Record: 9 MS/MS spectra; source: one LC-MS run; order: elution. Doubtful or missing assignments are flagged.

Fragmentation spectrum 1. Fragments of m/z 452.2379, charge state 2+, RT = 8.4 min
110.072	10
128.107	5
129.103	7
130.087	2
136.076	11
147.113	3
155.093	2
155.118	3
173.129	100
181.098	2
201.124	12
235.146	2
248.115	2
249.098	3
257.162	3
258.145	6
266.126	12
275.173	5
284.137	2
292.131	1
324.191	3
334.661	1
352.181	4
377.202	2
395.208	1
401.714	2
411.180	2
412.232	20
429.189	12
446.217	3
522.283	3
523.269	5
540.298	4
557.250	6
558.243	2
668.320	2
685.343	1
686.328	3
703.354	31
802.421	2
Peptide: TVYQHQK, probability 0.99
Fragment annotation:
110.072	10	Imm-H
128.107	5	?
129.103	7	y1-18
130.087	2	y1-17
136.076	11	Imm-Y
147.113	3	y1
155.093	2	?
155.118	3	?
173.129	100	a2
181.098	2	?
201.124	12	b2
235.146	2	?
248.115	2	?
249.098	3	?
257.162	3	y2-18
258.145	6	y2-17
266.126	12	QH internal
275.173	5	y2
284.137	2	?
292.131	1	YQ internal
324.191	3	?
334.661	1	?
352.181	4	y5^2+
377.202	2	?
395.208	1	y3-17
401.714	2	y6^2+
411.180	2	?
412.232	20	y3
429.189	12	YQH internal
446.217	3	?
522.283	3	y4-18
523.269	5	y4-17
540.298	4	?
557.250	6	YQHQ internal
558.243	2	?
668.320	2	?
685.343	1	?
686.328	3	y5-17
703.354	31	y5
802.421	2	y6

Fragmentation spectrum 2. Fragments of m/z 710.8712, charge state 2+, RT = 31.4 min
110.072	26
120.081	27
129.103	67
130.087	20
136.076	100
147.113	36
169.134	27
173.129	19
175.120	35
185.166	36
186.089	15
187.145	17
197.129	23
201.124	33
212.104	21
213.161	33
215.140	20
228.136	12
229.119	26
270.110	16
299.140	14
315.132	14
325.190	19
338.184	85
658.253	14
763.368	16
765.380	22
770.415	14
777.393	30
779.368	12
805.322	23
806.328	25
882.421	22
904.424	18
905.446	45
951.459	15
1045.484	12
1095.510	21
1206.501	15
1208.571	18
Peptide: VLLNTTTESSPMK, probability 0.90
Fragment annotation:
110.072	26	?
120.081	27	?
129.103	67	y1-18
130.087	20	y1-17
136.076	100	?
147.113	36	y1
169.134	27	?
173.129	19	?
175.120	35	?
185.166	36	a2
186.089	15	?
187.145	17	?
197.129	23	?
201.124	33	?
212.104	21	?
213.161	33	b2
215.140	20	?
228.136	12	?
229.119	26	?
270.110	16	?
299.140	14	?
315.132	14	?
325.190	19	?
338.184	85	?
658.253	14	?
763.368	16	?
765.380	22	?
770.415	14	?
777.393	30	?
779.368	12	y7
805.322	23	?
806.328	25	?
882.421	22	?
904.424	18	?
905.446	45	?
951.459	15	?
1045.484	12	?
1095.510	21	y10
1206.501	15	?
1208.571	18	y11

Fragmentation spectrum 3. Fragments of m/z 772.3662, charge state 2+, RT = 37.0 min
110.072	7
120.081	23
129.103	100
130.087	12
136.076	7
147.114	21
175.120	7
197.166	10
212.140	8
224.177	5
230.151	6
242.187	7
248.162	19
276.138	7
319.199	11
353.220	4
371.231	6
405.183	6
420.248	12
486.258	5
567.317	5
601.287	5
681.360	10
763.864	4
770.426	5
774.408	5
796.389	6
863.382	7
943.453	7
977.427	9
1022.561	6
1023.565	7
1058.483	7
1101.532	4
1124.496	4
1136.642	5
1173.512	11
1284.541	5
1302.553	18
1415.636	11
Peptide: KLEDDFDNFTATK, probability 0.99
Fragment annotation:
110.072	7	?
120.081	23	Imm-F
129.103	100	y1-18
130.087	12	y1-17
136.076	7	?
147.114	21	y1
175.120	7	?
197.166	10	?
212.140	8	?
224.177	5	b2-18
230.151	6	y2-18
242.187	7	b2
248.162	19	y2
276.138	7	?
319.199	11	y3
353.220	4	b3-18
371.231	6	b3
405.183	6	?
420.248	12	y4
486.258	5	b4
567.317	5	y5
601.287	5	b5
681.360	10	y6
763.864	4	precursor-17^2+
770.426	5	?
774.408	5	?
796.389	6	y7
863.382	7	b7
943.453	7	y8
977.427	9	b8
1022.561	6	?
1023.565	7	?
1058.483	7	y9
1101.532	4	?
1124.496	4	b9
1136.642	5	?
1173.512	11	y10
1284.541	5	y11-18
1302.553	18	y11
1415.636	11	y12

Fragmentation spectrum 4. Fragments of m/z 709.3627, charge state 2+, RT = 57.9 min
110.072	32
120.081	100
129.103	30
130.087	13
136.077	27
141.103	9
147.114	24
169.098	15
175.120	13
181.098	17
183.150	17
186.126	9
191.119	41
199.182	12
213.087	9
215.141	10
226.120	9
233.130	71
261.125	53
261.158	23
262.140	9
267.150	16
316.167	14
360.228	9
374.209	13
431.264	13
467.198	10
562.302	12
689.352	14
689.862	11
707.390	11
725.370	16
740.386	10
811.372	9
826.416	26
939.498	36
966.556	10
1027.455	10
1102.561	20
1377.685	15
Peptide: AFPYLTYMAVNK, probability 0.95
Fragment annotation:
110.072	32	?
120.081	100	Imm-F
129.103	30	y1-18
130.087	13	y1-17
136.077	27	Imm-Y
141.103	9	?
147.114	24	y1
169.098	15	?
175.120	13	?
181.098	17	?
183.150	17	?
186.126	9	?
191.119	41	a2
199.182	12	?
213.087	9	?
215.141	10	LT internal
226.120	9	?
233.130	71	PY-28 internal
261.125	53	PY internal
261.158	23	y2
262.140	9	?
267.150	16	?
316.167	14	b3
360.228	9	y3
374.209	13	PYL internal
431.264	13	y4
467.198	10	TYMA internal
562.302	12	y5
689.352	14	?
689.862	11	?
707.390	11	?
725.370	16	y6
740.386	10	?
811.372	9	?
826.416	26	y7
939.498	36	y8
966.556	10	?
1027.455	10	?
1102.561	20	y9
1377.685	15	?

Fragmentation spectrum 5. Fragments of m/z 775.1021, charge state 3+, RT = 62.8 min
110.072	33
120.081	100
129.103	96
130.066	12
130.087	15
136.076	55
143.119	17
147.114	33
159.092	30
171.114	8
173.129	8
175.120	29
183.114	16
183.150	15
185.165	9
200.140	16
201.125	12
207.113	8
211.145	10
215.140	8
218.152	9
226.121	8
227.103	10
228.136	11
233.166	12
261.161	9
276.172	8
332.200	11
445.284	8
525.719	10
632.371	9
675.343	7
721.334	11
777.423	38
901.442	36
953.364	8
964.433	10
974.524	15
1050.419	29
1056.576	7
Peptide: VLHLVRPFLSFLPEVQSADR, probability 0.60 / something unlisted, probability 0.40
Fragment annotation:
110.072	33	Imm-H
120.081	100	Imm-F
129.103	96	?
130.066	12	?
130.087	15	?
136.076	55	?
143.119	17	?
147.114	33	?
159.092	30	?
171.114	8	?
173.129	8	?
175.120	29	y1
183.114	16	?
183.150	15	?
185.165	9	a2
200.140	16	?
201.125	12	?
207.113	8	?
211.145	10	?
215.140	8	?
218.152	9	?
226.121	8	?
227.103	10	?
228.136	11	?
233.166	12	?
261.161	9	?
276.172	8	?
332.200	11	?
445.284	8	b4-18
525.719	10	?
632.371	9	?
675.343	7	y6
721.334	11	?
777.423	38	?
901.442	36	y8
953.364	8	?
964.433	10	?
974.524	15	?
1050.419	29	?
1056.576	7	?

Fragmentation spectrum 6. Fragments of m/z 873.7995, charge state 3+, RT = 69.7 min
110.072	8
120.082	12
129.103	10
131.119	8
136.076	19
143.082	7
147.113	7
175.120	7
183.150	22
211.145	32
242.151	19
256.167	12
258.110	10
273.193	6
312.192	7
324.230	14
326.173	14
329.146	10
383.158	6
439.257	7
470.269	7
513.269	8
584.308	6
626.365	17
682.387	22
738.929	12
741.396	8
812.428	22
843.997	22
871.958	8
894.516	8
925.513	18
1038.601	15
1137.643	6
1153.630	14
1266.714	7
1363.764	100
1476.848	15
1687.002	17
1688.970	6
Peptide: [Acetyl]-ATMTSELLRPVHAAQALDEAALLR, probability 0.60 / something unlisted, probability 0.40
Fragment annotation:
110.072	8	Imm-H
120.082	12	?
129.103	10	?
131.119	8	?
136.076	19	?
143.082	7	?
147.113	7	?
175.120	7	y1
183.150	22	?
211.145	32	?
242.151	19	?
256.167	12	?
258.110	10	?
273.193	6	?
312.192	7	?
324.230	14	?
326.173	14	?
329.146	10	?
383.158	6	?
439.257	7	?
470.269	7	?
513.269	8	?
584.308	6	?
626.365	17	?
682.387	22	?
738.929	12	?
741.396	8	?
812.428	22	?
843.997	22	?
871.958	8	?
894.516	8	?
925.513	18	?
1038.601	15	?
1137.643	6	y21^2+
1153.630	14	y11-17
1266.714	7	?
1363.764	100	?
1476.848	15	?
1687.002	17	?
1688.970	6	?

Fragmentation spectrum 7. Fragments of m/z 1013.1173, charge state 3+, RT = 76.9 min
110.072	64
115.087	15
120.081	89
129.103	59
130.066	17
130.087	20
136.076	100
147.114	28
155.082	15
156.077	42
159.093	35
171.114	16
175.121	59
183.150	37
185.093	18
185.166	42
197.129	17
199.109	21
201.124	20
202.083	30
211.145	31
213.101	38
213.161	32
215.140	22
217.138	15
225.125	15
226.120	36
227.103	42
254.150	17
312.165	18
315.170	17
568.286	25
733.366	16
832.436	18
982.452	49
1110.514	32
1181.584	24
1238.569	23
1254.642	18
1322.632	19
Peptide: MIALFDNEEVGSDSYQGAGAPTMFEAMR, probability 0.60 / something unlisted, probability 0.40
Fragment annotation:
110.072	64	?
115.087	15	?
120.081	89	Imm-F
129.103	59	?
130.066	17	?
130.087	20	?
136.076	100	Imm-Y
147.114	28	?
155.082	15	?
156.077	42	?
159.093	35	?
171.114	16	?
175.121	59	y1
183.150	37	?
185.093	18	?
185.166	42	?
197.129	17	?
199.109	21	?
201.124	20	?
202.083	30	?
211.145	31	?
213.101	38	?
213.161	32	?
215.140	22	?
217.138	15	a2
225.125	15	?
226.120	36	GAP internal
227.103	42	?
254.150	17	?
312.165	18	?
315.170	17	?
568.286	25	?
733.366	16	?
832.436	18	?
982.452	49	y8
1110.514	32	y10
1181.584	24	?
1238.569	23	y12
1254.642	18	?
1322.632	19	?

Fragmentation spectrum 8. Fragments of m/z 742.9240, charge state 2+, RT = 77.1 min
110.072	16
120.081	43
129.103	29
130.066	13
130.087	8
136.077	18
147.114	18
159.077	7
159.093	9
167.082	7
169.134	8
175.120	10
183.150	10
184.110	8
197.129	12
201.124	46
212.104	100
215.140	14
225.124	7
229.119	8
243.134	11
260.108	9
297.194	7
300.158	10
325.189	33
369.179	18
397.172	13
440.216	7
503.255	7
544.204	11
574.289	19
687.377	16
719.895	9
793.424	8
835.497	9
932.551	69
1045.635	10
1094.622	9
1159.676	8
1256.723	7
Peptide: DIPNLPYIEAIVK, probability 0.99
Fragment annotation:
110.072	16	?
120.081	43	?
129.103	29	y1-18
130.066	13	?
130.087	8	y1-17
136.077	18	Imm-Y
147.114	18	y1
159.077	7	?
159.093	9	?
167.082	7	?
169.134	8	?
175.120	10	?
183.150	10	?
184.110	8	?
197.129	12	?
201.124	46	a2
212.104	100	?
215.140	14	?
225.124	7	?
229.119	8	b2
243.134	11	?
260.108	9	?
297.194	7	?
300.158	10	?
325.189	33	IPN internal
369.179	18	?
397.172	13	?
440.216	7	b4
503.255	7	PYIE internal
544.204	11	?
574.289	19	PYIEA internal
687.377	16	PYIEAI internal
719.895	9	?
793.424	8	?
835.497	9	y7
932.551	69	y8
1045.635	10	y9
1094.622	9	?
1159.676	8	y10
1256.723	7	y11

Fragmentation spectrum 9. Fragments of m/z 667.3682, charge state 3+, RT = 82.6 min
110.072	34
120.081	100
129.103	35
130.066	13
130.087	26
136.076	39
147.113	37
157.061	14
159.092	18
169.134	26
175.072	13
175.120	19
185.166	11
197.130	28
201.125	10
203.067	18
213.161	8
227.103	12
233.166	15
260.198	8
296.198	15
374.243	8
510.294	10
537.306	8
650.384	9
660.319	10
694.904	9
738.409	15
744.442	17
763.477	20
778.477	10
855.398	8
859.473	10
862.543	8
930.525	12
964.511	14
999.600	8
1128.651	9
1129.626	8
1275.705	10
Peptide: SDNPVVLFEHVLLYNLK, probability 0.99
Fragment annotation:
110.072	34	Imm-H
120.081	100	Imm-F
129.103	35	y1-18
130.066	13	?
130.087	26	y1-17
136.076	39	Imm-Y
147.113	37	y1
157.061	14	?
159.092	18	?
169.134	26	PV-28 internal
175.072	13	a2
175.120	19	?
185.166	11	VL-28 internal
197.130	28	PV internal
201.125	10	?
203.067	18	b2
213.161	8	VL internal
227.103	12	?
233.166	15	?
260.198	8	y2
296.198	15	PVV internal
374.243	8	y3
510.294	10	?
537.306	8	y4
650.384	9	y5
660.319	10	?
694.904	9	y11^2+
738.409	15	?
744.442	17	y12^2+
763.477	20	y6
778.477	10	?
855.398	8	?
859.473	10	?
862.543	8	y7
930.525	12	?
964.511	14	?
999.600	8	y8
1128.651	9	y9
1129.626	8	?
1275.705	10	y10

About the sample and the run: Peptides were produced with trypsin as the protease. Fragmentation was done with HCD.